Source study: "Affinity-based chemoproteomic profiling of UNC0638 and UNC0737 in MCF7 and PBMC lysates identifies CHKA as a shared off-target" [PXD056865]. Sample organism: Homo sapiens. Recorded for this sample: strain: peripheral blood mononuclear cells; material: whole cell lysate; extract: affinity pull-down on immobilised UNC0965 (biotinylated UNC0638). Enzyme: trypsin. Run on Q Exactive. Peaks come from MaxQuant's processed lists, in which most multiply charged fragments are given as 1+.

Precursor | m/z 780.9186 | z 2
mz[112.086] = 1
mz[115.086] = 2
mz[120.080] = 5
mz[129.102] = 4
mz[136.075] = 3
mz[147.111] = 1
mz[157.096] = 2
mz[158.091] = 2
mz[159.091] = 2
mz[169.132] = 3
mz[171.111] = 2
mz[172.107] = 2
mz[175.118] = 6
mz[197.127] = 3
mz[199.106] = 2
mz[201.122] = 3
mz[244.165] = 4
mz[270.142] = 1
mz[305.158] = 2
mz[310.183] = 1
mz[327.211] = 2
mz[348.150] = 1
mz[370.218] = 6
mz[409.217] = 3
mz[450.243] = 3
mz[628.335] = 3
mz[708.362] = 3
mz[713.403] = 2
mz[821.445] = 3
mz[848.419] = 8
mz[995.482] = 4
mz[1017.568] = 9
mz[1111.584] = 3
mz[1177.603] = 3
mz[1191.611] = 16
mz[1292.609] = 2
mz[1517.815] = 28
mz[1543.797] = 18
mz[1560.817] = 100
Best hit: (+43.01)-LGRPVFPTAEQFR (confidence 85%)
PTMs: carbamylation on the N-terminus; Mass error: +1.1 ppm; Matched intensity: 62%; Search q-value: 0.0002; Species: Homo sapiens; Measured neutral mass: 1559.823 Da
Fragment ions: 112.086 is imm R-NH3, 120.080 is imm F, 129.102 is a1+, 157.096 is b1+, 158.091 is y1-NH3+, 175.118 is y1+, 270.142 is int PTA, 305.158 is y2-NH3+, 370.218 is b3+, 450.243 is y3+, 713.403 is b6+, 848.419 is y7+, 995.482 is y8+, 1111.584 is b10+, 1191.611 is y10+, 1560.817 is precursor+